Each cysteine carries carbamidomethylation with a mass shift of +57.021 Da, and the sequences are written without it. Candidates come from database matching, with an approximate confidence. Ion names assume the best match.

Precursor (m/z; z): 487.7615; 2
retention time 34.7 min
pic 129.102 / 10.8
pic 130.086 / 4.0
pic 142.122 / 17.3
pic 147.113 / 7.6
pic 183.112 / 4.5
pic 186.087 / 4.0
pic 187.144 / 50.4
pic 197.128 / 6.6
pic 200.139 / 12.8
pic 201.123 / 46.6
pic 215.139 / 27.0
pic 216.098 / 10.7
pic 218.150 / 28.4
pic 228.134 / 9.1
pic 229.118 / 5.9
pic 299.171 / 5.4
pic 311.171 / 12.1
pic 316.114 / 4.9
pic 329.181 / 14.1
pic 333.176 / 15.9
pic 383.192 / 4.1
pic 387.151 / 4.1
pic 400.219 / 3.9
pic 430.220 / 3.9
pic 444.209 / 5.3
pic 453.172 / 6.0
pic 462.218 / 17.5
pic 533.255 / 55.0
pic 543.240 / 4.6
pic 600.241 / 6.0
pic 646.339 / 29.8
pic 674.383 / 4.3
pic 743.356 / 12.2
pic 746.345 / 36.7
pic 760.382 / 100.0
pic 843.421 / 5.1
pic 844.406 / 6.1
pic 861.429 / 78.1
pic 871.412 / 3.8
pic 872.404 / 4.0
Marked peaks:
129.102 → y1-H2O
130.086 → y1-NH3
147.113 → y1
187.144 → a2
197.128 → b2-H2O
200.139 → y2-H2O
201.123 → y2-NH3
215.139 → b2
216.098 → internal TN
218.150 → y2
228.134 → internal NL
299.171 → internal NLA
311.171 → b3-H2O
316.114 → internal AED
329.181 → b3
333.176 → y3
387.151 → internal AEDA
400.219 → internal TNLA
444.209 → y4-H2O
462.218 → y4
533.255 → y5
646.339 → y6
743.356 → y7-NH3
760.382 → y7
843.421 → y8-H2O
844.406 → y8-NH3
861.429 → y8
What it could be:
1. ITNLAEDAK 75%
2. ITNIAEDAK 20%
The sequence fits with Ile and with Leu.
Neutral mass: 973.508 Da

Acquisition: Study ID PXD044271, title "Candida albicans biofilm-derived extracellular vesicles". Taxon: Candida albicans. Recorded for this sample: strain: SC5314; material: biofilm-derived extracellular vesicles; medium: RPMI 1640 with HEPES; time: 48 h biofilm growth. Protease: trypsin. What were the spectra measured on? Q Exactive HF.